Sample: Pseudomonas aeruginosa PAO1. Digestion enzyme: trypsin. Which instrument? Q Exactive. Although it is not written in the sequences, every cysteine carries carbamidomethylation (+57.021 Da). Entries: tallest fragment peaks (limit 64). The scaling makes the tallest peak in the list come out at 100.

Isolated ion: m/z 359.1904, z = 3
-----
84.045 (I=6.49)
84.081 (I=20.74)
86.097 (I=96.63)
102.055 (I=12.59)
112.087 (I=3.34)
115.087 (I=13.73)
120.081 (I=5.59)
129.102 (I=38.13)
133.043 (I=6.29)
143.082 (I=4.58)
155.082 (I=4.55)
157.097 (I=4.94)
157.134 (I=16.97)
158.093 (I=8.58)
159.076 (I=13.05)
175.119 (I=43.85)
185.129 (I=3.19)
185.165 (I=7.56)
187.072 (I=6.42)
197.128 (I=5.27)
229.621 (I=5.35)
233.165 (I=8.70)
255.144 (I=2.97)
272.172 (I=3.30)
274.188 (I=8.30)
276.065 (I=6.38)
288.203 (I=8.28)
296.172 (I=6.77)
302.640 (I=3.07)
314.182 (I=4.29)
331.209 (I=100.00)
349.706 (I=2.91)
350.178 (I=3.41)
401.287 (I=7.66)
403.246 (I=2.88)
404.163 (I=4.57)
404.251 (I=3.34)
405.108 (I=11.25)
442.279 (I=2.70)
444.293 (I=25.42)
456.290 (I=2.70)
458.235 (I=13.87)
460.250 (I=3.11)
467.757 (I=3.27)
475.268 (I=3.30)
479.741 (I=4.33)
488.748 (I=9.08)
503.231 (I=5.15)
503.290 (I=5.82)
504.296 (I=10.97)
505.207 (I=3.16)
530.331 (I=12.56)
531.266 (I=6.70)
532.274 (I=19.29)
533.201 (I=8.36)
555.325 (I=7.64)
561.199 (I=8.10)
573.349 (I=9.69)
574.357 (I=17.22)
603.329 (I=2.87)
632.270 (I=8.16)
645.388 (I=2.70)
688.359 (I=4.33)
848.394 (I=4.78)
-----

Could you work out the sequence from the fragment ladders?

Precursor m/z 359.1904, charge 3+, neutral mass 1074.549 Da.

y series, reading in from the C-terminus, initial value water plus a proton (19.018):
y1 175.119: +156.101 = R
y2 274.188: +99.069 = V
y3 331.209: +57.021 = G
y4 444.293: +113.084 = L/I
y6 688.359: +244.066 = possibly D + E
y7 848.394: +160.035 = C(+57.02)
From the last y ion up to MH+: 227.16 = possibly K + V

The b series is read from the N-terminus and starts from a proton (1.007):
b ion 503.231: +502.224 = a stretch of undetermined residues
b ion 632.270: +129.039 = E

Joining the ladders at b 503.231 and y 688.359: 115.03 = D

Partial sequence: (227.16 Da)CDELGVR. Read L as L or I.

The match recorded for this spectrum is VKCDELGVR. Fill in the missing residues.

227.16 Da is VK, whose residues add up to 227.163.
Whole peptide: calculated 1074.549 Da, measured 1074.549.

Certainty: confident
Peak labels: 84.045 (immonium E-H2O); 84.081 (immonium K-NH3); 86.097 (immonium L/I); 102.055 (immonium E); 112.087 (immonium R-NH3); 129.102 (int(GV-CO)); 133.043 (immonium C(cam)); 157.097 (int(GV)); 158.093 (y1-NH3); 175.119 (y1); 274.188 (y2); 276.065 (int(CD)); 314.182 (y3-NH3); 331.209 (y3); 404.163 (int(KCD)); 405.108 (int(CDE)); 444.293 (y4); 479.741 (y8-H2O^2+); 488.748 (y8^2+); 503.231 (b4); 533.201 (int(KCDE)); 555.325 (y5-H2O); 632.270 (b5); 688.359 (y6); 848.394 (y7)